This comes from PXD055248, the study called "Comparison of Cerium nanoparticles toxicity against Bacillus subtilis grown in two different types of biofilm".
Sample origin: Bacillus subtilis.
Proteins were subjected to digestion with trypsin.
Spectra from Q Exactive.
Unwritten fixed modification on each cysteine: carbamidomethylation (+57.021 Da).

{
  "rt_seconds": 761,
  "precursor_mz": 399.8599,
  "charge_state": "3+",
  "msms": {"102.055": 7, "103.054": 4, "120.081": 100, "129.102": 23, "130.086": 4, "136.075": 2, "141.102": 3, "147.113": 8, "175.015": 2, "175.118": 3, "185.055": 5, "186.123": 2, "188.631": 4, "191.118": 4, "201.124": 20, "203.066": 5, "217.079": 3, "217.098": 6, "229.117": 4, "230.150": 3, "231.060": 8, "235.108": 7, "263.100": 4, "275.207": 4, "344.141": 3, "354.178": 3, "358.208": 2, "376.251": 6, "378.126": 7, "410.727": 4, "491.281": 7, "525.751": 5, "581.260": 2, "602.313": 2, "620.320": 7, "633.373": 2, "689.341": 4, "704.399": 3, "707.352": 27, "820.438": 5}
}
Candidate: FDDLSEDTKK, secure
PTMs: none
Elemental formula: C51H80N12O21
Calculated monoisotopic mass: 1196.5561 Da
Error: +1.5 ppm
Share of listed intensity explained: 87%
Backbone bonds with an ion: 9 of 9
Precursor neutral mass: 1196.558 Da
Order taken from the database: none
Identified fragments: 102.055 [imm(E)], 120.081 [imm(F)], 129.102 [y1-H2O], 130.086 [y1-NH3], 147.113 [y1], 188.631 [y3++], 201.124 [LS internal], 203.066 [DD-CO internal], 217.079 [SE internal], 229.117 [DL internal], 230.150 [TK internal], 231.060 [DD internal], 235.108 [a2], 263.100 [b2], 275.207 [y2], 344.141 [DDL internal], 354.178 [y6++], 376.251 [y3], 378.126 [b3], 410.727 [y7++], 491.281 [y4], 525.751 [y9++], 602.313 [y5-H2O], 620.320 [y5], 689.341 [y6-H2O], 707.352 [y6], 820.438 [y7]